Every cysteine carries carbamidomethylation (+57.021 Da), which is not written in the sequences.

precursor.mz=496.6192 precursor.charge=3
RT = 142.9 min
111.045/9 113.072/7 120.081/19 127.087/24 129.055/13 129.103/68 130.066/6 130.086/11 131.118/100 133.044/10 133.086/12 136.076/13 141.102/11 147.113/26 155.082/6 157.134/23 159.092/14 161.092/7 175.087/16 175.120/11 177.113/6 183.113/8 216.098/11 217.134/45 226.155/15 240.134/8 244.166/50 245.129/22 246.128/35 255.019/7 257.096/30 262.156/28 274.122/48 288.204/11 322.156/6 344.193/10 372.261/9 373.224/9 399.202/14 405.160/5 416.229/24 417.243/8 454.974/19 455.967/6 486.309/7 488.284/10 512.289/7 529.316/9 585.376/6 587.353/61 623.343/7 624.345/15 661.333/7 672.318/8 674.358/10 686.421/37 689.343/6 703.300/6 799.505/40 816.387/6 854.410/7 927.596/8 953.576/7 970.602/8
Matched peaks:
y1+ +K: 147.113
y2+ +P: 244.166
y3+ +K: 372.261
y5+ +SQ: 587.353
y6+ +V: 686.421
y7+ +L: 799.505
y8+ +K: 927.596
b5+: 689.343
y1-NH3+: 130.086
y2-H2O+: 226.155
b5-NH3+: 672.318
a1+: 129.103
int SQK: 344.193
int PFK: 373.224
int CPF: 405.160
int PFKL: 486.309
int PFKLV: 585.376
immonium F: 120.081
immonium C(cam): 133.044
Interpretation: [Carbamyl]-LCPFKLVSQKPK
Estimated confidence: high, 90%
Alternative assignments: LCPFK[Carbamyl]LVSQKPK [very low, 5%]
The peaks do not settle the modification site.
Mods: carbamylation on the N-terminus; Chemical formula: C68H114N18O17S; Explained intensity: 37%; Backbone bonds with an ion: 7 of 11; Protein's organism: Homo sapiens; Neutral mass: 1486.836 Da

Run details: The material is from Homo sapiens. Sample conditions: strain: HEK293T; material: cells; method: Q Exactive, data-dependent MS/MS. Cleavage enzyme: trypsin. Fragmentation | HCD.